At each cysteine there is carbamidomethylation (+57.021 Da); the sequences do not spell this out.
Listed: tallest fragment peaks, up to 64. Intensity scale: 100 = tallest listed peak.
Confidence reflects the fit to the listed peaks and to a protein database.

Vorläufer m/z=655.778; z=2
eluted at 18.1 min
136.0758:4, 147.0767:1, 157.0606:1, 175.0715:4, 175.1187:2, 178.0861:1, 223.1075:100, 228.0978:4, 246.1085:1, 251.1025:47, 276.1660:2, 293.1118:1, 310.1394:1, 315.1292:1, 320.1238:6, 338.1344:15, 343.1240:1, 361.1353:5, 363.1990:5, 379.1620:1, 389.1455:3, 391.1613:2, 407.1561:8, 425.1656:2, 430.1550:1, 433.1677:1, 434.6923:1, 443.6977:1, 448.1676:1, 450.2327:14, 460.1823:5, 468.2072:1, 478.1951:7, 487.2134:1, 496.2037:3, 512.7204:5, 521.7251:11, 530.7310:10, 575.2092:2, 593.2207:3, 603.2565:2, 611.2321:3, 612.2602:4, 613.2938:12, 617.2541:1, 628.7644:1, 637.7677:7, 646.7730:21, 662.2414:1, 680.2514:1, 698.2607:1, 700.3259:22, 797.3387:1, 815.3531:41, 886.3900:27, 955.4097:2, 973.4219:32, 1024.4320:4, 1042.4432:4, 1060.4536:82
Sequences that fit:
- SYSSADSYSSTR	99%
Molecular formula: C53H79N15O24 | Calculated mass: 1309.5422 Da | Bonds covered: 11 of 11 | Precursor neutral mass: 1309.541 Da | Order not shown by the fragments: none
Annotation:
ion	m/z
Y immonium	136.0758
int(SS-CO)	147.0767
int(SS-H2O)	157.0606
int(SS)	175.0715
y1	175.1187
a2	223.1075
int(SSA-H2O)	228.0978
int(SSA)	246.1085
b2	251.1025
y2	276.1660
a3	310.1394
b3-H2O	320.1238
b3	338.1344
int(SSAD)	361.1353
y3	363.1990
b4-H2O	407.1561
b4	425.1656
y8-H2O^2+	434.6923
y8^2+	443.6977
y4	450.2327
a5	468.2072
b5-H2O	478.1951
y9^2+	487.2134
b5	496.2037
y10-H2O^2+	521.7251
y10^2+	530.7310
b6-H2O	593.2207
y11-H2O^2+	603.2565
b6	611.2321
y11^2+	612.2602
y5	613.2938
parent-H2O^2+	646.7730
b7-H2O	680.2514
b7	698.2607
y6	700.3259
y7-H2O	797.3387
y7	815.3531
y8	886.3900
y9-H2O	955.4097
y9	973.4219
y10-H2O	1042.4432
y10	1060.4536

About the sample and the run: Experimental condition: run type: standard. Acquired with HCD fragmentation. Source: synthetic peptides.